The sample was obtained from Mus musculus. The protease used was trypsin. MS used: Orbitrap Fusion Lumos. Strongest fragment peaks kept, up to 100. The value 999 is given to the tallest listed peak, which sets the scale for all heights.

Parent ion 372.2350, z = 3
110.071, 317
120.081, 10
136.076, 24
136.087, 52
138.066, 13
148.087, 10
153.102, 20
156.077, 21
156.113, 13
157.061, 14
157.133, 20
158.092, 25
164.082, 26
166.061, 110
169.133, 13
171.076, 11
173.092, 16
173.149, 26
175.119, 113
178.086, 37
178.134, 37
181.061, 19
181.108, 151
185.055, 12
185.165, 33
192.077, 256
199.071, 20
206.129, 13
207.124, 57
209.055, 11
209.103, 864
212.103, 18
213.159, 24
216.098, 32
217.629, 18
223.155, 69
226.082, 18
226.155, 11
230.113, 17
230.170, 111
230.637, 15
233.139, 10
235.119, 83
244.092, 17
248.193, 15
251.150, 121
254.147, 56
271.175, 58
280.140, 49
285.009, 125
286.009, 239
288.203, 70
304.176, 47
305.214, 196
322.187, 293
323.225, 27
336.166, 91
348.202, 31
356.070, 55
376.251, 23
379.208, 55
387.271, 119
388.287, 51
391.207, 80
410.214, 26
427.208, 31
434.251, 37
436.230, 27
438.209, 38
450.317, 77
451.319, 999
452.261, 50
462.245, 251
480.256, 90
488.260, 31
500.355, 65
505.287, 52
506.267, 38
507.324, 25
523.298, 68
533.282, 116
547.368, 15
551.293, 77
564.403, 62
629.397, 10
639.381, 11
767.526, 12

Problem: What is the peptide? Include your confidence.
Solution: AHLGTALK[TMTpro]
Confidence: confident
Next best: none close

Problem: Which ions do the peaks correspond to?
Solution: 451.319 -> y1 | 564.403 -> y2 | 209.103 -> b2 | 322.187 -> b3 | 379.208 -> b4 | 480.256 -> b5 | 551.293 -> b6 | 304.176 -> b3-18 | 462.245 -> b5-18 | 533.282 -> b6-18 | 181.108 -> a2 | 452.261 -> a5 | 523.298 -> a6 | 173.092 -> TA internal | 212.103 -> GTA-18 internal | 223.155 -> HL-28 internal | 230.113 -> GTA internal | 251.150 -> HL internal | 110.071 -> imm H | 305.214 -> tag ion

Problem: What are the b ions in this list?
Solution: b2, b3, b4, b5 and b6.

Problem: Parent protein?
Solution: Small ribosomal subunit protein uS12 (Rps23, P62267), residues 30 to 37.

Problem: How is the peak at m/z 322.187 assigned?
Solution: That's b3 at m/z 322.187, in other words the first 3 residues (AHL), charge 1+.

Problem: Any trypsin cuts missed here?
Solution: Missed cleavages: none.